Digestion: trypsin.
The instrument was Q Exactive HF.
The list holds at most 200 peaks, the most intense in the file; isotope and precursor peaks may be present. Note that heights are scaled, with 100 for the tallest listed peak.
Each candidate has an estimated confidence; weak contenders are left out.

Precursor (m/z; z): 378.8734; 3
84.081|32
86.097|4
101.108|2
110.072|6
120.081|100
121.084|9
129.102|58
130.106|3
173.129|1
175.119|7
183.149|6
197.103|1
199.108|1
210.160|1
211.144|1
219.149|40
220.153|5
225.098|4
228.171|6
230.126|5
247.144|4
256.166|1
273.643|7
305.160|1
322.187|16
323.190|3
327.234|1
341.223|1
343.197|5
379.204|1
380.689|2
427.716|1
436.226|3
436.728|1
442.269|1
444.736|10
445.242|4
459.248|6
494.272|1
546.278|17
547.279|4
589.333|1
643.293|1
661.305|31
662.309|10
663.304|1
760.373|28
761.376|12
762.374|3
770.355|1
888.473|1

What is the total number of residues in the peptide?
Its length is 9 residues.

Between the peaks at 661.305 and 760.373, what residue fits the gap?
They sit 99.068 apart, and that matches valine (V) (residue mass 99.068).

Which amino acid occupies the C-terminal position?
Arginine, written R.

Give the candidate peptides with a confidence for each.
FVKVDSHFR
Confidence: firm, 99%

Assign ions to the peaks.
y1 +R (175.119), y2 +F (322.187), y3 +H (459.248), y3++ (230.126), y4 +S (546.278), y4++ (273.643), y5 +D (661.305), y6 +V (760.373), y6++ (380.689), y7 +K (888.473), y7++ (444.736), y8++ +V (494.272), b2 +FV (247.144), b5 +KVD (589.333), y2-NH3 (305.160), y5-H2O (643.293), y7-NH3++ (436.226), a2 (219.149), internal SH-CO (197.103), internal SH (225.098), internal VK (228.171), internal KVD (343.197), internal VKVD (442.269), immonium K-NH3 (84.081), immonium K (101.108), immonium H (110.072), immonium F (120.081), immonium F isotope (121.084), a2 isotope (220.153), y2 isotope (323.190), y7-NH3++ isotope (436.728), y7++ isotope (445.242), y4 isotope (547.279), y5 isotope (662.309), y6 isotope (761.376), y6 2nd isotope (762.374)

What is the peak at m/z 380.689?
The peak at m/z 380.689 is y6++: the last 6 residues (VDSHFR), charge 2+.